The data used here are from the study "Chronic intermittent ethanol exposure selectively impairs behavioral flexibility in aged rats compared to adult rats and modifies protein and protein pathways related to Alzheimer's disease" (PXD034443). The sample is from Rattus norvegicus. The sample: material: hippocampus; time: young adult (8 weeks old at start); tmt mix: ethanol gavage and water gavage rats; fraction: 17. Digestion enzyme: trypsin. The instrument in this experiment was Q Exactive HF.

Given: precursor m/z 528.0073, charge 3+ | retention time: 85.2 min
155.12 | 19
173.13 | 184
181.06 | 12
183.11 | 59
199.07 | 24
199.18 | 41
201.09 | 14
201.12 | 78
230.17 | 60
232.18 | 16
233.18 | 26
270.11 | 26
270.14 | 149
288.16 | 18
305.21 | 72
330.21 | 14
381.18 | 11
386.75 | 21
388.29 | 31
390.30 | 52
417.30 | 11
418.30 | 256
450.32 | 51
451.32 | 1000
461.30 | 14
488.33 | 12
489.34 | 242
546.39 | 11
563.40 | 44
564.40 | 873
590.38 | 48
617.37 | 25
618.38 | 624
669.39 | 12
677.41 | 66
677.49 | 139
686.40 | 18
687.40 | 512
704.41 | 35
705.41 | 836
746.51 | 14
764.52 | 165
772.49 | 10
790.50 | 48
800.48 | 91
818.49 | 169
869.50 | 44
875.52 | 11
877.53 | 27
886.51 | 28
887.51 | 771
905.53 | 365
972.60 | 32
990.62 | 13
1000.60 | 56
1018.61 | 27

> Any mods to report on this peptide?
Yes. The peptide carries the following: a TMTpro tag on the N-terminus and a TMTpro tag on K9.

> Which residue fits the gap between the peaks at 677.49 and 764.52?
The observed gap, 87.03, agrees with the residue mass of serine (S), 87.03.

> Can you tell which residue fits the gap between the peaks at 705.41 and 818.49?
Subtraction gives 113.08, which matches the residue mass of leucine or isoleucine (L/I) (113.08).

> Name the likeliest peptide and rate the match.
[TMTpro]-IAESLSLLK[TMTpro]
Estimated confidence: 0.99

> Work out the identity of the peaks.
173.13 -> internal SL-CO; 183.11 -> internal SL-H2O; 201.09 -> internal AE; 201.12 -> internal SL; 270.14 -> internal SLS-H2O; 288.16 -> internal SLS; 305.21 -> whole tag; 390.30 -> a1; 418.30 -> b1; 451.32 -> y1; 489.34 -> b2; 546.39 -> y2-H2O; 564.40 -> y2; 590.38 -> a3; 618.38 -> b3; 677.41 -> a4; 677.49 -> y3; 687.40 -> b4-H2O; 705.41 -> b4; 746.51 -> y4-H2O; 764.52 -> y4; 790.50 -> a5; 800.48 -> b5-H2O; 818.49 -> b5; 877.53 -> a6; 887.51 -> b6-H2O; 905.53 -> b6; 990.62 -> a7; 1000.60 -> b7-H2O; 1018.61 -> b7

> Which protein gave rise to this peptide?
Dynamin-like GTPase OPA1, mitochondrial (Opa1, Q2TA68), residues 172 to 180.

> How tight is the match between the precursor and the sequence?
Calculated m/z: 528.0072; error: +0.1 ppm.

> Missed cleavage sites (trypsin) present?
No, none.